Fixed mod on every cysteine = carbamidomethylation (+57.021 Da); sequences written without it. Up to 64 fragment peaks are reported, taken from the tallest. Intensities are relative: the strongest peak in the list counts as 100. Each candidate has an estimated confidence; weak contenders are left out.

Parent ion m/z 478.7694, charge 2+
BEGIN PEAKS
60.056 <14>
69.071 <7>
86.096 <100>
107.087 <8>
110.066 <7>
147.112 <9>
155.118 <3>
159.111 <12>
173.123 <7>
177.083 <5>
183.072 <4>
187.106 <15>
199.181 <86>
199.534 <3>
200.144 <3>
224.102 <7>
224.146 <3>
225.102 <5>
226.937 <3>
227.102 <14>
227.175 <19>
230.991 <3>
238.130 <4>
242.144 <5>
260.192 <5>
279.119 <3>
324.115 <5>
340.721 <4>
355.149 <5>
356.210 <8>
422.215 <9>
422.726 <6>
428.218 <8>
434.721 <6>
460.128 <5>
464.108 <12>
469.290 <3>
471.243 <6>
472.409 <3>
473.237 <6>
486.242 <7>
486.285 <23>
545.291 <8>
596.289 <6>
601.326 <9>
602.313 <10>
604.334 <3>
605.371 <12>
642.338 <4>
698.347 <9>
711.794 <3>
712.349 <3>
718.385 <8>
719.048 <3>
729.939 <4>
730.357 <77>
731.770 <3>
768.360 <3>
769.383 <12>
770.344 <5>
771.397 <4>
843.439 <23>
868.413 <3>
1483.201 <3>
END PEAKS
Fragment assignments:
mz,ion
147.11,y1 +K
260.19,y2 +I
486.29,y4 +PE
601.33,y5 +D
730.36,y6 +E
843.44,y7 +I
227.18,b2 +II
356.21,b3 +E
471.24,b4 +D
712.35,y6-H2O
199.18,a2
227.10,PE internal
86.10,imm. L/I
Candidates:
1. IIEDPEIK	very high, 99%
Mods: none
Explained intensity: 56%
Backbone bonds with an ion: 6 of 7
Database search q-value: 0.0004
Source protein: ERBB-3 BINDING PROTEIN 1 (L484_012024, W9R290)
Location: 371-378

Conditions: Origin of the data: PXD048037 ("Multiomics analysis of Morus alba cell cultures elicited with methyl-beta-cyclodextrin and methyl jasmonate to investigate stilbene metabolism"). The material is from Morus alba. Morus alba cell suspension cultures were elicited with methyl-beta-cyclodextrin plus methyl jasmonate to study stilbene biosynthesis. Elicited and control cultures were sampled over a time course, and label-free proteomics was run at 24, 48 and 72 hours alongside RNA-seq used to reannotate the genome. The sample: material: suspension culture cells; extract: total protein, phenol extraction, tryptic digest. The proteins underwent trypsin digestion. MS/MS on 6550 iFunnel Q-TOF LC/MS, fragmentation by CID.